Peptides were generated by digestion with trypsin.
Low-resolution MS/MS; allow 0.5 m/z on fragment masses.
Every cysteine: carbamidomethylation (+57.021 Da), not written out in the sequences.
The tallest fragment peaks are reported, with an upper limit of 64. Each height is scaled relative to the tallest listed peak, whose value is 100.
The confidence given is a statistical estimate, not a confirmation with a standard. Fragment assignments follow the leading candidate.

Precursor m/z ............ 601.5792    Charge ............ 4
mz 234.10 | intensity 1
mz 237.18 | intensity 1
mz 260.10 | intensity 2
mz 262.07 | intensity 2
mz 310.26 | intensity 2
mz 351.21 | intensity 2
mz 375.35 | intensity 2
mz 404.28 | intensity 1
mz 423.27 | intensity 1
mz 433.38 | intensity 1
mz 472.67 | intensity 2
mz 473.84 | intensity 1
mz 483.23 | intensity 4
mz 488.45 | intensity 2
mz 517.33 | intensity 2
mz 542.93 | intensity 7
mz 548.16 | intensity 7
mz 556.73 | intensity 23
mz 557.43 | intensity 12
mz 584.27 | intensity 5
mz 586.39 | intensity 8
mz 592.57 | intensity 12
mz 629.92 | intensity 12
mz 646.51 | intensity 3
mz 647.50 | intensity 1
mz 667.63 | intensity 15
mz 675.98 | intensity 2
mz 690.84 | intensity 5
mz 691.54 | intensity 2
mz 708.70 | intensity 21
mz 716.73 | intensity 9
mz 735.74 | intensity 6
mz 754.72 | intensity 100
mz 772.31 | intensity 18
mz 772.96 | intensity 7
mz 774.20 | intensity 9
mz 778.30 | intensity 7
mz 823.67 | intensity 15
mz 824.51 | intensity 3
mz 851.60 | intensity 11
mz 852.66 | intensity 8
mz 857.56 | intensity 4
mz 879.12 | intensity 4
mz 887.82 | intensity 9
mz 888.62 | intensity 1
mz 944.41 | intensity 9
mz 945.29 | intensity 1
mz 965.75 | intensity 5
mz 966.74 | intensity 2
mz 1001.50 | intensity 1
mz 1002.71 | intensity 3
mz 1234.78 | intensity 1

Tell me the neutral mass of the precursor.
Mass (neutral) 2402.288 Da, computed as (m/z − 1.00728) × 4.

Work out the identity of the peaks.
  708.70 y13++
  472.67 y13+++
  774.20 y14++
  823.67 y15++
  887.82 y16++
  629.92 y17+++
  667.63 y18+++
  716.73 y19+++
  735.74 y20+++
  754.72 y21+++
  778.30 y22+++
  857.56 b9
  586.39 y5-H2O
  772.31 y22-H2O+++
  944.41 y17++ or b19++

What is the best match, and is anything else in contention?
1) AAGGFIIQVMPGAKDETISKLEK [0.99]

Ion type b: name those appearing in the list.
b9.